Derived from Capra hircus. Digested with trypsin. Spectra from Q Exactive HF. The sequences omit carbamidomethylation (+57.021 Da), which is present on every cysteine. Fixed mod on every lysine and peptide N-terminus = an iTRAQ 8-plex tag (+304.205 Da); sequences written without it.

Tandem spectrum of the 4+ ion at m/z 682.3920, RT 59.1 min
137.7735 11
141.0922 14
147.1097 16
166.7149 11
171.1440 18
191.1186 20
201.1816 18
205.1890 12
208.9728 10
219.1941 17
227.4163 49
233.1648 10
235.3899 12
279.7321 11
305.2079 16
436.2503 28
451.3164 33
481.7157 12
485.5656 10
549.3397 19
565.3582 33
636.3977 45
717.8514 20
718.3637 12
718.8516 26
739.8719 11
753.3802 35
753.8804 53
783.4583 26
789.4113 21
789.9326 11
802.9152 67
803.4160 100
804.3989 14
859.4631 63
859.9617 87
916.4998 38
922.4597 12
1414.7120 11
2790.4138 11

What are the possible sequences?
- MLQEDELRDAVLLLFANK (very strong, 99%)

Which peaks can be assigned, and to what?
451.3164,y1 +K
565.3582,y2 +N
636.3977,y3 +A
783.4583,y4 +F
436.2503,b1 +M
549.3397,b2 +L
717.8514,b9 2+
753.3802,b10 2+ +A
802.9152,b11 2+ +V
859.4631,b12 2+ +L
789.4113,b4-NH3
753.8804,b10 2+ isotope
803.4160,b11 2+ isotope
859.9617,b12 2+ isotope

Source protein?
ADP-ribosylation factor (LOC108633910, A0A452DS03), residues 110 to 127.